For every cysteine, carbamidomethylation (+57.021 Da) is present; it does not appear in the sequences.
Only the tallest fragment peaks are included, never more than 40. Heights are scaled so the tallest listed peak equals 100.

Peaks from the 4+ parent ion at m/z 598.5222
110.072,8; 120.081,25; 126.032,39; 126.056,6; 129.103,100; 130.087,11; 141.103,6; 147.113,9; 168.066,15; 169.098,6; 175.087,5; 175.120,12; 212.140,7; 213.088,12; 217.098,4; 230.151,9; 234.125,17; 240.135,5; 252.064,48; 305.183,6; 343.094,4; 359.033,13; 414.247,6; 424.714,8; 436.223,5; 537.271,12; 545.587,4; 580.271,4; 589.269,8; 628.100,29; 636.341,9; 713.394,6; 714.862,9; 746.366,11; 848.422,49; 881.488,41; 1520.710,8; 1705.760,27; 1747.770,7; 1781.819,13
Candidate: KTS[+79.9663]MDEKPAM[+15.9949]EAKPDVTMGTK
Confidence in the match: 0.75
Lower-ranked matches: KT[+79.9663]SMDEKPAM[+15.9949]EAKPDVTMGTK [0.10]
The peaks do not settle the modification site.
Protein match: Protein phosphatase 1 regulatory subunit 16A-like (A0A913WRA7)
Organism: Exaiptasia diaphana
Precursor neutral mass: 2390.060 Da
Fragment annotation for the leading candidate:
mz,ion
129.103,y1-H2O
130.087,y1-NH3
147.113,y1
212.140,b2-H2O
230.151,b2
305.183,y3
424.714,y8^2+
436.223,y4
537.271,y5
636.341,y6
746.366,y14^2+
848.422,y8

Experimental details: Taxon: Exaiptasia diaphana. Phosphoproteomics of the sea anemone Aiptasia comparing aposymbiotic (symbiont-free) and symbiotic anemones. The proteins underwent trypsin digestion. The software merged each recognised isotope cluster into one peak at charge 1.